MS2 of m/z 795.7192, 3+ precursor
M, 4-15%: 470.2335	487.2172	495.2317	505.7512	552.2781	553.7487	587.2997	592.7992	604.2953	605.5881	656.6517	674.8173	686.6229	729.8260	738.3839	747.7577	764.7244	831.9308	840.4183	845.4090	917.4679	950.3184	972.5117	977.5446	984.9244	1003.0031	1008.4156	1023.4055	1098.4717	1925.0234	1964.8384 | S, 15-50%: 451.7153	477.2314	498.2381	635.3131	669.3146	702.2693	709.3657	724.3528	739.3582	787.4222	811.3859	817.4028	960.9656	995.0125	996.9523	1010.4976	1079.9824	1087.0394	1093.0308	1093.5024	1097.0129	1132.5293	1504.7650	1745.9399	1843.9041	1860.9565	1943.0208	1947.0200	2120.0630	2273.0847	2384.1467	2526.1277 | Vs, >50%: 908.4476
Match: ISFELMREPC(cam)ITPSGITYDR (strong)
Mods: carbamidomethylation on C10
Formula: C104H165N27O33S2
Theoretical neutral mass: 2384.1505 Da
Backbone bonds with an ion: 6 of 19
Organism: Mus musculus
Order taken from the database: I1-S2, F3-E4, L5-P9, C10-T12, G15-R20
Ion assignments:
* 908.4476 = y8
* 1010.4976 = y17-18^2+
* 739.3582 = b12^2+
* 1093.0308 = y18^2+
* 724.3528 = y6
* 477.2314 = b4
* 811.3859 = y7
* 1097.0129 = b19-18^2+
* 552.2781 = b9^2+
* 495.2317 = b8-17^2+

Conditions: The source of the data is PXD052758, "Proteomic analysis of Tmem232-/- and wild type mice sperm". Sample: Mus musculus. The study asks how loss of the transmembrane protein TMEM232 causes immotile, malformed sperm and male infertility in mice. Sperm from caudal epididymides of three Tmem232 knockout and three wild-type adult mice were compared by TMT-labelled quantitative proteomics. Recorded for this sample: material: sperm from caudal epididymis; time: 8 weeks old; multiplexed genotypes: Tmem232 knockout and wild type. Protease for the digest: trypsin. Instrument: timsTOF Pro. Note that fragments of known charge are reported as if singly charged.